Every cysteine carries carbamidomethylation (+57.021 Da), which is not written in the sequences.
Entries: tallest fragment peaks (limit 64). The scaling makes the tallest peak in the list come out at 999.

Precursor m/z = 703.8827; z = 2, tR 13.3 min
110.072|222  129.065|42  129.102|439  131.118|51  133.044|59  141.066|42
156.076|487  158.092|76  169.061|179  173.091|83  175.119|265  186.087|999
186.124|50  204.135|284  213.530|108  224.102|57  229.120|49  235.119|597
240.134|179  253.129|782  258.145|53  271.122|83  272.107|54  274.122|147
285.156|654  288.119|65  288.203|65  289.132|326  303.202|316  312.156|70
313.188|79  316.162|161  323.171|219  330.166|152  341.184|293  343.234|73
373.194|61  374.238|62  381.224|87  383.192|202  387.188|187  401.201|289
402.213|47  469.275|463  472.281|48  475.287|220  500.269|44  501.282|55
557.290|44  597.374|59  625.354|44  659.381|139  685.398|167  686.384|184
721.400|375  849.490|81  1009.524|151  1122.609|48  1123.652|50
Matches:
* GQVLCKPGSVKPH, probability 99%
Elemental formula: C61H103N19O17S; Calculated monoisotopic mass: 1405.7500 Da; Error: +0.6 ppm; Explained intensity: 51%; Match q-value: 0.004; Protein match: Elongation factor Tu (tuf, A0A1I7ND00); Location: 298-310; Observed mass: 1405.751 Da; Cleavage: one end was not made by the enzyme; Order not fixed by the main ion series: G1-Q2, P7-V10
Fragment matches:
186.09 → b2
253.13 → y2
285.16 → b3
235.12 → y2-H2O
156.08 → y1
469.28 → int PGSVK
721.40 → y7
341.18 → int PGSV
110.07 → imm. H
169.06 → b2-NH3
1009.52 → y9
381.22 → y3
849.49 → y8
158.09 → a2
133.04 → imm. C(cam)
501.28 → int VLCK
1122.61 → y10

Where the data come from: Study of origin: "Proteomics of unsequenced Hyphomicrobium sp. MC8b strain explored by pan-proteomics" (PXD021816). Taxonomy: Hyphomicrobium sp. MC8b. Differential label-free shotgun proteomics of the unsequenced dichloromethane-degrading bacterium Hyphomicrobium sp. MC8b grown with dichloromethane or methanol as sole carbon source (five biological replicates each in the study), searched against a pan-proteome database of 13 Hyphomicrobium genomes. The aim was to identify proteins needed for dichloromethane degradation, notably the DcmA dehalogenase. Sample details: strain: MC8b; material: cells; medium: mineral minimal medium; time: exponential phase; genome: PRJEB40967. Cleaved with trypsin. The instrument in this experiment was Q Exactive HF.